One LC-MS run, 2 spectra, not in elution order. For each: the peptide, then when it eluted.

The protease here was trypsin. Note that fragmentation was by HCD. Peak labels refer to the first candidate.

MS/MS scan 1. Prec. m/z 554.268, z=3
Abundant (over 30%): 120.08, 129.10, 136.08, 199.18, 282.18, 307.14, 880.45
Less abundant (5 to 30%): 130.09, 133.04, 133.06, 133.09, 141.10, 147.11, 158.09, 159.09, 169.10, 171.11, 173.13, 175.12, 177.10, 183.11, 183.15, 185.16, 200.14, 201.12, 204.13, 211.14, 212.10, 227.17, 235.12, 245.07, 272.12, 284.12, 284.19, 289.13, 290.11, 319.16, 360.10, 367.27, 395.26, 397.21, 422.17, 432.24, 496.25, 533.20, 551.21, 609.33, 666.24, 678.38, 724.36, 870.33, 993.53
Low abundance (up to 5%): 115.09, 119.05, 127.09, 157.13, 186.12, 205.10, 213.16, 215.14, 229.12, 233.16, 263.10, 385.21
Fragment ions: F immonium 120.08, b3 282.18, y2 307.14, y1-H2O 129.10, b2 211.14, b4 395.26, internal PAD 284.12, a2 183.15, a4 367.27, internal GF-CO 177.10, y1 147.11, internal DL-CO 201.12, y5 666.24, y1-NH3 130.09, internal DE 245.07, internal PA-CO 141.10, y7 870.33, y4 551.21, internal PA 169.10, b7 678.38, C(cam) immonium 133.04, y3 422.17, internal LG 171.11, internal DED 360.10, y4-H2O 533.20, internal IPAD 397.21, y2-NH3 290.11, y2-H2O 289.13, internal GF 205.10, internal DL 229.12, internal FD 263.10
Proposed sequence: PLAIPADLGFDEDC(cam)K
Est. probability: 99%
Elution time: 56.2 minutes

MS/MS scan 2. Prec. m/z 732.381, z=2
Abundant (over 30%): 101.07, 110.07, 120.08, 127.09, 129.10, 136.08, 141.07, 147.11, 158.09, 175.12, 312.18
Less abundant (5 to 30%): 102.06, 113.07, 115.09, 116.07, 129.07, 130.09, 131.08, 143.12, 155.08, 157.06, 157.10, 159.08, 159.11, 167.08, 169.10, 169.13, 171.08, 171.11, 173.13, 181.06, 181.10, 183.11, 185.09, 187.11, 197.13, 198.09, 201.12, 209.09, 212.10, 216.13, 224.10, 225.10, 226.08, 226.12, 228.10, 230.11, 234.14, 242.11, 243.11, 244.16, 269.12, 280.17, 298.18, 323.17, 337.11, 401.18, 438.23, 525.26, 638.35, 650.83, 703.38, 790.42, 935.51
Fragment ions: y1-H2O 129.10, F immonium 120.08, Q immonium 101.07, b2-H2O 141.07, y1 147.11, y2 234.14, y5 525.26, internal PSL 298.18, y1-NH3 130.09, y4 438.23, y9 935.51, b3-H2O 269.12, internal PSL-H2O 280.17, y2-H2O 216.13, b4 401.18, y6 638.35, b2 159.08, a2 131.08
Proposed sequence: GTQNQPSLLSGFSK
Est. probability: 99%
Elution time: 36.7 minutes